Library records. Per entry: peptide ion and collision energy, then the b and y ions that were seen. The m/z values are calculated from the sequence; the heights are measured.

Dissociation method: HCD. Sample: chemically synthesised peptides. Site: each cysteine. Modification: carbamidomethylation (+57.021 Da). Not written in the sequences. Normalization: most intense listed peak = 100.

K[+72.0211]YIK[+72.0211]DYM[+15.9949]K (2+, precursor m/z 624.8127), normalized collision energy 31
147.1128	100% y1
294.1482	21% y2
364.1867	87% b2
386.6809	4% y5²⁺
443.2230	7% y6²⁺
457.2115	33% y3
477.2708	53% b3
478.2422	2% b6²⁺
524.7546	10% y7²⁺
572.2385	36% y4
677.3868	15% b4
772.3546	73% y5
792.4138	18% b5
885.4387	93% y6
955.4771	2% b6
1048.5020	31% y7
1102.5126	6% b7

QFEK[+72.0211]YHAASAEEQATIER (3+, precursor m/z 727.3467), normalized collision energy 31
175.1190	65% y1
259.6503	3% y4²⁺
276.1343	6% b2
304.1616	35% y2
359.1981	5% y6²⁺
405.1768	15% b3
417.2456	23% y3
453.2112	1% b6²⁺
488.7298	5% b7²⁺
518.2933	62% y4
524.2484	4% b8²⁺
567.7643	1% b9²⁺
589.3304	100% y5
638.3124	2% y12²⁺
706.8419	8% y13²⁺
717.3890	56% y6
732.3255	6% b12²⁺
768.3563	4% b5
796.3548	3% b13²⁺
846.4316	68% y7
905.4152	1% b6
952.9529	28% y16²⁺
975.4742	39% y8
1026.4871	24% y17²⁺
1046.5112	19% y9
1133.5433	39% y10
1204.5804	25% y11
1275.6176	31% y12
1412.6764	4% y13

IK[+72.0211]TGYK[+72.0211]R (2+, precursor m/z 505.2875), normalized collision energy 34
175.1190	9% y1
314.2074	10% b2
375.2350	2% y2
415.2551	2% b3
448.7455	5% y6²⁺
538.2984	3% y3
595.3198	23% y4
635.3399	7% b5
696.3675	100% y5
896.4836	30% y6